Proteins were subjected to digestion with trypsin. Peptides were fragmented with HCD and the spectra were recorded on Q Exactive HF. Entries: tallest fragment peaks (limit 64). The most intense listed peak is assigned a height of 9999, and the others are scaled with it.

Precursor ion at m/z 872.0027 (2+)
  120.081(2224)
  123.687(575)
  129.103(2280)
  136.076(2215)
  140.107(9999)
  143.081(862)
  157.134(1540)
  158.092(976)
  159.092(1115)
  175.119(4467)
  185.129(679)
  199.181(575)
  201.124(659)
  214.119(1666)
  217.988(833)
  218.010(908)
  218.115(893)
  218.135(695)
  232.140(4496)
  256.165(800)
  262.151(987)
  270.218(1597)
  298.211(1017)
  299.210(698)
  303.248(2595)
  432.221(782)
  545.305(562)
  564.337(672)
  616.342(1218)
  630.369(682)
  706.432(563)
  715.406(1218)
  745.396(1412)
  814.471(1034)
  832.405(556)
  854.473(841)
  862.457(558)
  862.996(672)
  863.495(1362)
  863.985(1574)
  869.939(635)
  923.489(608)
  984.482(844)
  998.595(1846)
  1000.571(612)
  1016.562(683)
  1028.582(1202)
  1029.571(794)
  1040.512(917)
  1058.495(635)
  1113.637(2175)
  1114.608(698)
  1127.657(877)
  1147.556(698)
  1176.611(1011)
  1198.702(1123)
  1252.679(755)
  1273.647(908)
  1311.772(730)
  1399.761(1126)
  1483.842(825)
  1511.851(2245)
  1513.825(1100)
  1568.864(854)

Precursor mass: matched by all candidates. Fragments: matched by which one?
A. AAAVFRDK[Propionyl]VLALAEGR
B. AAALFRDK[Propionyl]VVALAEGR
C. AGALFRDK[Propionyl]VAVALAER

The answer is B. b and y ion matches: 13 for A, 20 for B and 3 for C.

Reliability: 90%
Fragment ions:
ion	m/z
y1	175.119
y2	232.140
y4	432.221
y5	545.305
y6	616.342
y7	715.406
y8	814.471
y9	998.595
y10	1113.637
b2	143.081
b3	214.119
b6	630.369
b7	745.396
b9	1028.582
b10	1127.657
b10^2	564.337
b11	1198.702
b12	1311.772
b14	1511.851
b15	1568.864
y1-17	158.092
y11-17	1252.679
y12-17	1399.761
p-18^2	862.996
p-17^2	863.495
internal AL-28	157.134
internal AL	185.129
internal AAL	256.165
Imm-F	120.081